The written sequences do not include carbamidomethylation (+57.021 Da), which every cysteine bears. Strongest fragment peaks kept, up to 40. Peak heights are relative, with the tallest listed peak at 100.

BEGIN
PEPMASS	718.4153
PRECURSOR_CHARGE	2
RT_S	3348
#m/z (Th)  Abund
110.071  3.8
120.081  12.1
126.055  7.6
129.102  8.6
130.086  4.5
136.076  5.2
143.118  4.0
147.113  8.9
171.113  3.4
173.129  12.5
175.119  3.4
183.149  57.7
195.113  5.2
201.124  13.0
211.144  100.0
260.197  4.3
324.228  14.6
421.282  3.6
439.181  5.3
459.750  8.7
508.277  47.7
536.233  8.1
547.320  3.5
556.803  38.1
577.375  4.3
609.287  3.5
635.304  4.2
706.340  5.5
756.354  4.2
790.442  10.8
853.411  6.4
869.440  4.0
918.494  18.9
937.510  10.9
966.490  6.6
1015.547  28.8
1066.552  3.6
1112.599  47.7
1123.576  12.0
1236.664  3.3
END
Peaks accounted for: immonium F 120.081; y1-H2O 129.102; y1-NH3 130.086; int. VA-CO 143.118; y1 147.113; int. VA 171.113; a2 183.149; int. PP 195.113; b2 211.144; y2 260.197; b3 324.228; b4 421.282; int. PPED 439.181; y8^2 459.750; y9^2 508.277; int. PPPED 536.233; y10^2 556.803; y5 577.375; int. PPEDVA 609.287; int. PPPEDV 635.304; y8 918.494; y9 1015.547; y10 1112.599
Proposed sequence: PLLPPPEDVAFLK
Probability: 0.99
Mods: none
Formula: C70H110N14O18
Calculated monoisotopic mass: 1434.8123 Da
Precursor mass error: +2.6 ppm
Matched intensity: 79%
Cleavages seen: 7 of 12
Protein: 26S proteasome regulatory subunit RPN1 (RPN1, P38764)
Protein positions: 254-266
Taxon: Saccharomyces cerevisiae
Precursor neutral mass: 1434.816 Da
Termini: one end was not made by the enzyme
Stretches of unproven order: P1-L2, P6-D8, V9-F11

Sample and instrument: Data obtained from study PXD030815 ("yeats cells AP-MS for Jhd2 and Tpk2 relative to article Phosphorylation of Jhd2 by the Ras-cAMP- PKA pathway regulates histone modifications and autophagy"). Sample: Saccharomyces cerevisiae. The study asks how glucose availability, via the Ras-cAMP-PKA pathway, regulates histone H3K4 trimethylation through phosphorylation of the demethylase Jhd2 by the PKA subunit Tpk2. Affinity purification-mass spectrometry of tagged Jhd2 and Tpk2 from yeast was used to find interacting proteins and to map Jhd2 phosphorylation sites (S321, S340). Recorded for this sample: material: affinity-purified protein complexes from cell lysate; medium: YPD rich medium; time: grown to OD600 1.0; extract: anti-FLAG or IgG bead affinity purification, on-bead trypsin digest. Digested with trypsin. Fragmentation was carried out by HCD, with Q Exactive HF as the instrument.